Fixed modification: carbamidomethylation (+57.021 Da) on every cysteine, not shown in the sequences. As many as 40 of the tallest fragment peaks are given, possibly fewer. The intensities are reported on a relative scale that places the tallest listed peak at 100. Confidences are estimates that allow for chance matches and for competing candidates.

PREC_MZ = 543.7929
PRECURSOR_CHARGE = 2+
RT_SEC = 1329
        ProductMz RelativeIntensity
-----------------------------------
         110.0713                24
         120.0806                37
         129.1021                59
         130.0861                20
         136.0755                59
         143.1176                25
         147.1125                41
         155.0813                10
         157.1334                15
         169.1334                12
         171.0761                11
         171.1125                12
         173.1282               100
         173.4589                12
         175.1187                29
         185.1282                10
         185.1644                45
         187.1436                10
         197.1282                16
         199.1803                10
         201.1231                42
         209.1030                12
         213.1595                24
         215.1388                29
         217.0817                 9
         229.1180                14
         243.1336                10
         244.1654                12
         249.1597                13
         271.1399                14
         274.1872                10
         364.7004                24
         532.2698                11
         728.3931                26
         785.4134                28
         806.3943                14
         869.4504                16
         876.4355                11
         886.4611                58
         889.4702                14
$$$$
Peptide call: SITGPVEEVR
Match probability: 0.99
Alternatives: none
Molecular formula: C46H79N13O17
Precursor error: -0.4 ppm
Share of listed intensity explained: 35%
Bonds covered: 6 of 9
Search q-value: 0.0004
Matched peaks:
175.1187	y1+ +R
274.1872	y2+ +V
532.2698	y4+ +EE
728.3931	y6+ +PV
364.7004	y6++
785.4134	y7+ +G
886.4611	y8+ +T
201.1231	b2+ +SI
173.1282	a2+

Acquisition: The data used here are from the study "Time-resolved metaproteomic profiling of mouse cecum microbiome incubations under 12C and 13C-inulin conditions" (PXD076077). The protease used was trypsin. Fragmentation: HCD; instrument: Orbitrap Fusion.